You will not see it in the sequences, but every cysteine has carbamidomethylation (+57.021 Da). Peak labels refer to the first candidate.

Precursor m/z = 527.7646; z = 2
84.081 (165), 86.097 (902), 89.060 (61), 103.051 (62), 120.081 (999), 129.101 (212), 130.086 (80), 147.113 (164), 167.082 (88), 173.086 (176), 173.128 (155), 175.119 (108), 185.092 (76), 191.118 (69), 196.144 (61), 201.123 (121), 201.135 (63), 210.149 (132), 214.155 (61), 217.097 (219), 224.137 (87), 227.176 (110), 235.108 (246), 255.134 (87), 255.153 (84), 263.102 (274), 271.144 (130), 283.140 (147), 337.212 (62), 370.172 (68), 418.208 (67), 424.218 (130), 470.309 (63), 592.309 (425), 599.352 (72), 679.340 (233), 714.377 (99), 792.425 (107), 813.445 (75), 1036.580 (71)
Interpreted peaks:
147.11 y1
424.22 y3
592.31 y5
679.34 y6
792.43 y7
263.10 b2
129.10 y1-H2O
130.09 y1-NH3
235.11 a2
167.08 int(SP-H2O)
173.13 int(IS-CO)
185.09 int(SP)
201.12 int(IS)
283.14 int(PAN)
370.17 int(SPAN)
84.08 immonium K-NH3
86.10 immonium L/I
120.08 immonium F
First choice: FDISPANYK
Assignment confidence: high
Modifications: none; Calculated mass: 1053.5131 Da; Mass error: +1.5 ppm; Matched intensity: 69%; From protein: Flotillin-like (LOC112279434, A0A2K1KVH5); Position in protein: 39-47; Precursor neutral mass: 1053.515 Da

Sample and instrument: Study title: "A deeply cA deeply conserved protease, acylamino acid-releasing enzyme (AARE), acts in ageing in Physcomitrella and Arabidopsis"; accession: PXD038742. Sample conditions: organism: Physcomitrella patens. Digestion: trypsin. Run on Q Exactive.